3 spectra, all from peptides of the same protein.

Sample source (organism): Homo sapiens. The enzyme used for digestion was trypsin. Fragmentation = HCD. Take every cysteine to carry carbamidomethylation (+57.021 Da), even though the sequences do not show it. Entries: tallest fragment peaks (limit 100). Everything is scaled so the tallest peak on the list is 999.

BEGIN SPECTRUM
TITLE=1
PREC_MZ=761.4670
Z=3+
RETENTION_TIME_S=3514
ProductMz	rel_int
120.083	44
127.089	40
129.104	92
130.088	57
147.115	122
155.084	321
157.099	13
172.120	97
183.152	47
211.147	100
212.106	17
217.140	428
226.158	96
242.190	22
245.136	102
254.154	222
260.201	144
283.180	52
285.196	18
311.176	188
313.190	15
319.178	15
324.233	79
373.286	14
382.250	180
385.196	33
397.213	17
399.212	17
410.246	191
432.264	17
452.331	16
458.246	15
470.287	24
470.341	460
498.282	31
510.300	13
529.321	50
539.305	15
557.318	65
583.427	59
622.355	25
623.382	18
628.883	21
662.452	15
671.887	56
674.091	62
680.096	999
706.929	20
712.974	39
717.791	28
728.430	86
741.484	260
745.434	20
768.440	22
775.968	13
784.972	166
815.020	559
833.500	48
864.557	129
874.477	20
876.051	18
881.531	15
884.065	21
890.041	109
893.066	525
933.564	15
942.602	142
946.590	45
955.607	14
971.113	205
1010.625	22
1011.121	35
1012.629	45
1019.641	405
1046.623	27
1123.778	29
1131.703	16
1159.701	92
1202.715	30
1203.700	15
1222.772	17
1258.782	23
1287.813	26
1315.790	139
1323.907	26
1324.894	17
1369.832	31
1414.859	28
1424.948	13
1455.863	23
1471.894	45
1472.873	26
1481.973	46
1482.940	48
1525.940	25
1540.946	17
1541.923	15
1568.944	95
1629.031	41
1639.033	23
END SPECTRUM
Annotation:
y1 +K 147.115
y2 +L 260.201
y3 +L 373.286
y4 +P 470.341
y5 +I 583.427
y10 1123.778
y12(2+) +SL 662.452
y13 +T 1424.948
y13(2+) 712.974
y14 +G 1481.973
y14(2+) 741.484
y15 +F 1629.031
y15(2+) 815.020
y16(2+) +V 864.557
y17(2+) +G 893.066
y18(2+) +V 942.602
y19(2+) +G 971.113
y20(2+) +P 1019.641
y20(3+) 680.096
y21(3+) +L 717.791
b2 +ML 245.136
b4 +PG 399.212
b5 +V 498.282
y1-18 129.104
y1-17 130.088
y2-18 242.190
y4-18 452.331
y17-18(2+) 884.065
y20-17(2+) 1011.121
a2 217.140
a5 470.287
int PG-28 127.089
int PG 155.084
int GV 157.099
int LP-28 183.152
int LP 211.147
int PGV 254.154
int PGVG 311.176
int GVGV 313.190
int IIP 324.233
int PGVGV 410.246
int PGVGVF 557.318
imm. F 120.083
What it could be:
#1 MLPGVGVFGTSLTARVIIPLLK | confident

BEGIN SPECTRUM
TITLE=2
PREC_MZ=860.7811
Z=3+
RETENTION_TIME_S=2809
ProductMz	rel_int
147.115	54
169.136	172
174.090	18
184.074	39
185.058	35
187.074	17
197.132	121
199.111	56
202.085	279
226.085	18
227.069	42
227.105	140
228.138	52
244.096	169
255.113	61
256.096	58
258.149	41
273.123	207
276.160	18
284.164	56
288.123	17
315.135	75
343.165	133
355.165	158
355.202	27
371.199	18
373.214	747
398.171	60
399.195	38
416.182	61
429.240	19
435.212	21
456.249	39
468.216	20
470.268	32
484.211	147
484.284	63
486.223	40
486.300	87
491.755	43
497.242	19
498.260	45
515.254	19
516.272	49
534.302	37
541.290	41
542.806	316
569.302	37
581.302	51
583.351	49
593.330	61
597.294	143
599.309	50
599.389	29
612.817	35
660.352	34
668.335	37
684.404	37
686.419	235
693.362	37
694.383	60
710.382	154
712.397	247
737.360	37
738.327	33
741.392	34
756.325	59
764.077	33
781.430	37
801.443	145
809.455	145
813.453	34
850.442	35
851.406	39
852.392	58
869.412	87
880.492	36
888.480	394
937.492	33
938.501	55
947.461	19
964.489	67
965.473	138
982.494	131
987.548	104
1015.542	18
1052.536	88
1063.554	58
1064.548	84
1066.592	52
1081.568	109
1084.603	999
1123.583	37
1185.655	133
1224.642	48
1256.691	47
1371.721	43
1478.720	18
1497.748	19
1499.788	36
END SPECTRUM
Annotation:
y1 +K 147.115
y2 +E 276.160
y3 +P 373.214
y4 +L 486.300
y5 +L 599.389
y6 +S 686.419
y7 +N[Deamidated] 801.443
y8 +S 888.480
y9 +V 987.548
y10 +P 1084.603
y10(2+) 542.806
y11 +T 1185.655
y11(2+) 593.330
y12 +A 1256.691
y13 +D 1371.721
y14 +Q 1499.788
b2 +NS 202.085
b3 +A 273.123
b7 756.325
b8 +L 869.412
b9 +L 982.494
b10 +V 1081.568
y2-18 258.149
y3-18 355.202
y10-18 1066.592
y14-18(2+) 741.392
y23-18(2+) 1224.642
b2-18 184.074
b2-17 185.058
b3-18 255.113
b3-17 256.096
b8-18 851.406
b8-17 852.392
b9-18 964.489
b9-17 965.473
b10-18 1063.554
b10-17 1064.548
b14-18 1478.720
a2 174.090
int PV-28 169.136
int DA 187.074
int PV 197.132
int TP 199.111
int PE 227.105
int VQ 228.138
int QD 244.096
int PVS 284.164
int DAT 288.123
int QDA 315.135
int VQD 343.165
int PEQ 355.165
int QEL 371.199
int PVSN[Deamidated] 399.195
int QDAT 416.182
int N[Deamidated]SLL 429.240
int LVQD 456.249
int PEQE 484.211
int QELL 484.284
int PVSN[Deamidated]S 486.223
int PEQEL 597.294
int PVSN[Deamidated]SL 599.309
int PEQELL 710.382
What it could be:
#1 NSAPEQELLVQDATPVSN[Deamidated]SLLPEK | confident

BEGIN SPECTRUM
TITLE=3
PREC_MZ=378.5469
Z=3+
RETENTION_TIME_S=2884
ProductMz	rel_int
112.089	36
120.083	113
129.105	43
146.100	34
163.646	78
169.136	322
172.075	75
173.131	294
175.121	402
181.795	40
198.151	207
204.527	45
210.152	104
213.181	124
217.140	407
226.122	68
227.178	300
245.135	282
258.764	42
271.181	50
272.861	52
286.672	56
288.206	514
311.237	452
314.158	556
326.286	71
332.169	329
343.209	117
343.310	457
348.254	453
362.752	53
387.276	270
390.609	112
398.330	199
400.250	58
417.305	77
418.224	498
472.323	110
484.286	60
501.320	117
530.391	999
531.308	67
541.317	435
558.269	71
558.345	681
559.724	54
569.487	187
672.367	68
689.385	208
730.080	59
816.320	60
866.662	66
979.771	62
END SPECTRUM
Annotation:
y1 +R 175.121
y2 +L 288.206
y3 +V 387.276
y4 +N 501.320
y5 +G 558.345
y6 +M 689.385
b2 +LM 245.135
b3 +S 332.169
y2-17 271.181
y5-17 541.317
b3-18 314.158
a2 217.140
int GN 172.075
imm. R-17 112.089
What it could be:
#1 LMSIMGNVLR | confident

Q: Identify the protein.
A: Glucose-fructose oxidoreductase domain-containing protein 1 (GFOD1, Q9NXC2).

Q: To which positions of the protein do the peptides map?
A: MLPGVGVFGTSLTARVIIPLLK (1-22), LMSIMGNVLR (114-123), NSAPEQELLVQDATPVSNSLLPEK (270-293).

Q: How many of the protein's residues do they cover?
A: Coverage by residue: 56 of 390 (14%).